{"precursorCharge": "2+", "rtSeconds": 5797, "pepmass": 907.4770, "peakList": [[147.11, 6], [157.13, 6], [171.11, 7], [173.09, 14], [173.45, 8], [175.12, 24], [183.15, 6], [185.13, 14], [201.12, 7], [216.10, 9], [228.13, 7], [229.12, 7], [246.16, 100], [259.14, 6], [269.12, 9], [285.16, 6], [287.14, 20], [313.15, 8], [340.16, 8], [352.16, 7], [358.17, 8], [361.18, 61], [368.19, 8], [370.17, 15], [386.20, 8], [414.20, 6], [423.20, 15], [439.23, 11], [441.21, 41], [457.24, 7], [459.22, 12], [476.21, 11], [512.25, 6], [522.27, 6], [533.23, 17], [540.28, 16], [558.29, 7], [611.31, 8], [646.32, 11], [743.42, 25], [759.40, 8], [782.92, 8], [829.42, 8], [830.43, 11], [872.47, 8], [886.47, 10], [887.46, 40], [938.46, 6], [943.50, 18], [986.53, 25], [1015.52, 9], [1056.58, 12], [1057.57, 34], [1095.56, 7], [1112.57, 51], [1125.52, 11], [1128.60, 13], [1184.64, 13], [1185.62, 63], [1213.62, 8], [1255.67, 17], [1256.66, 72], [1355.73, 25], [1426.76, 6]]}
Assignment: TATGGAVAGAAVGALLGN(deam)DAR
How sure: firm, 99%
Modifications: deamidation on N18 | Molecular formula: C75H128N24O28 | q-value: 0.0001 | Protein: YMGG-like Gly-zipper domain-containing protein (HMPREF0397_0433, D5RB48)
Explained peaks:
175.12 y1+
246.16 y2+
361.18 y3+
476.21 y4+
533.23 y5+
646.32 y6+
759.40 y7+
830.43 y8+
887.46 y9+
986.53 y10+
1057.57 y11+
1128.60 y12+
1185.62 y13+
1256.66 y14+
1355.73 y15+
1426.76 y16+
173.09 b2+
459.22 b6+
558.29 b7+
313.15 b4-H2O+
370.17 b5-H2O+
441.21 b6-H2O+
540.28 b7-H2O+
611.31 b8-H2O+
157.13 internal AL-CO
171.11 internal AV
185.13 internal AL
216.10 internal TGG
228.13 internal GAV
285.16 internal GGAV
287.14 internal ATGG

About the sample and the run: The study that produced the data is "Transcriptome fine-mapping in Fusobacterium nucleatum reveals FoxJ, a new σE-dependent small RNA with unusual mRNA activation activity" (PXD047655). The sample derives from Fusobacterium nucleatum subsp. nucleatum ATCC 23726. Conditions of this sample: strain: ATCC 23726; material: cells; genome: NZ_CP028109.1. The proteins had been digested by trypsin. Which instrument and fragmentation? Orbitrap Fusion and HCD.